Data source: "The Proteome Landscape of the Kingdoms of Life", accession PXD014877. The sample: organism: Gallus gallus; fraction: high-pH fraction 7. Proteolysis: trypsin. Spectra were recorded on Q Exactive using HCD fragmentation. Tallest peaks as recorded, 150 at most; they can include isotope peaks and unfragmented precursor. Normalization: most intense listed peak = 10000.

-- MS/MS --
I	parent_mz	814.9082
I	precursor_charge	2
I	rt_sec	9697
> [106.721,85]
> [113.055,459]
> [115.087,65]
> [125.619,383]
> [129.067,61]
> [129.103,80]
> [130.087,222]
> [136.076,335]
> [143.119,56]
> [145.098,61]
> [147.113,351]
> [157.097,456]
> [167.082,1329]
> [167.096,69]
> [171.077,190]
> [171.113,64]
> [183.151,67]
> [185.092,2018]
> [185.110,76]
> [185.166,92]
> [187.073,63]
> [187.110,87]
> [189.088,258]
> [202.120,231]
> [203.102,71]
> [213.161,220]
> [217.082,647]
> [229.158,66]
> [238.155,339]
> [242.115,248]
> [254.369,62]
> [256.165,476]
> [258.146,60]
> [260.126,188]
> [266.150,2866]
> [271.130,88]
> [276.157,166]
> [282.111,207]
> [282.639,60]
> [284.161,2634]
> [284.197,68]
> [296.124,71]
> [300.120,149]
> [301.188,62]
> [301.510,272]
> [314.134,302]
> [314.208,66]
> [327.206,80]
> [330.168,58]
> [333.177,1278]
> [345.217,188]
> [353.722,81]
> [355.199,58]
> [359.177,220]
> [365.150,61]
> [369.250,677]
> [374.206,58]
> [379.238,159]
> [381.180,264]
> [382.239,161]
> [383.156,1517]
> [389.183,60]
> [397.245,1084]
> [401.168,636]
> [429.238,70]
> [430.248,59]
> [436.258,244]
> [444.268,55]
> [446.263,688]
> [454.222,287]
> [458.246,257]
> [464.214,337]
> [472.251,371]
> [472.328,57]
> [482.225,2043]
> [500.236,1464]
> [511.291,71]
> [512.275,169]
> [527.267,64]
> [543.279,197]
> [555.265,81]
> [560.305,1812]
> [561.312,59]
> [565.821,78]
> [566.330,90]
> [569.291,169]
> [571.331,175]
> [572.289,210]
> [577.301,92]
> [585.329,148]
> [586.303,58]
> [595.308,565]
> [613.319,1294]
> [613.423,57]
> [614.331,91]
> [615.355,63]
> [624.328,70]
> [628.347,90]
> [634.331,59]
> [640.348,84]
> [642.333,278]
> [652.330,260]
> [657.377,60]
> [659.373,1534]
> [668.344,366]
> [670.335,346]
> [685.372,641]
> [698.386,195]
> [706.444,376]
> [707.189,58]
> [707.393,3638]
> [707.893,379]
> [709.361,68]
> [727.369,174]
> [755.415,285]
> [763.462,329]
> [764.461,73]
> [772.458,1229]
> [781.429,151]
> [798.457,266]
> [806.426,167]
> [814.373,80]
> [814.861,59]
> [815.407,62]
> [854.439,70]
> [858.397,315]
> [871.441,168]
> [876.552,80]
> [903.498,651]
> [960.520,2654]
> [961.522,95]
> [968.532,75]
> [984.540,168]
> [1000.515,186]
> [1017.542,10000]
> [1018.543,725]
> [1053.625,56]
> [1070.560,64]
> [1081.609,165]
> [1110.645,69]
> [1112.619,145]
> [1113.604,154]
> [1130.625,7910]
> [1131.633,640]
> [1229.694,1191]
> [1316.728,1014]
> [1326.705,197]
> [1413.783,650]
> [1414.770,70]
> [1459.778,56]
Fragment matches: none made
Hits: no reliable match
Observed mass: 1627.802 Da